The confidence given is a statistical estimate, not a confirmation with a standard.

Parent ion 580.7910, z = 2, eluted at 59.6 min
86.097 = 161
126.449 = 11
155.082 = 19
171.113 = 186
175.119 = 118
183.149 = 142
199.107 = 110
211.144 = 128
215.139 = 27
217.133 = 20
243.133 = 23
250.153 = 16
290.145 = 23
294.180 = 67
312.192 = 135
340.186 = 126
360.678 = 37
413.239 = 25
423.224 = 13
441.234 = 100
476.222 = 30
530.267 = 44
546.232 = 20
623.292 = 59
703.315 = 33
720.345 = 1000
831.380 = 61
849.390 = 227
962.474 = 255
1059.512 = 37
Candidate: TPLEPFWDR (99%)
Molecular formula: C55H77N13O15
Precursor error: +1.1 ppm
Matched intensity: 98%
Backbone bonds with an ion: 8 of 8
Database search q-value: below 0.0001
Species: Sordaria macrospora
Measured neutral mass: 1159.567 Da
Fragment assignments: Imm-L/I at 86.097, a2 at 171.113, y1 at 175.119, int. PL-CO at 183.149, b2 at 199.107, int. PL at 211.144, int. LE-CO at 215.139, int. LE at 243.133, y2 at 290.145, b3-H2O at 294.180, b3 at 312.192, int. PLE at 340.186, y5 2+ at 360.678, a4 at 413.239, b4-H2O at 423.224, b4 at 441.234, y3 at 476.222, y8 2+ at 530.267, int. PFWD at 546.232, y4 at 623.292, y5-NH3 at 703.315, y5 at 720.345, y6-H2O at 831.380, y6 at 849.390, y7 at 962.474, y8 at 1059.512

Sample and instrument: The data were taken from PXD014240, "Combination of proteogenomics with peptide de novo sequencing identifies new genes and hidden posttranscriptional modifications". Sample from Sordaria macrospora. Conditions of this sample: strain: R19027 (wild type); genotype: wild type; genome: PRJNA391581; material: mycelium; time: 7 days; medium: BMM liquid medium; method: trypsin digestion, pH 8. The sample was digested using trypsin.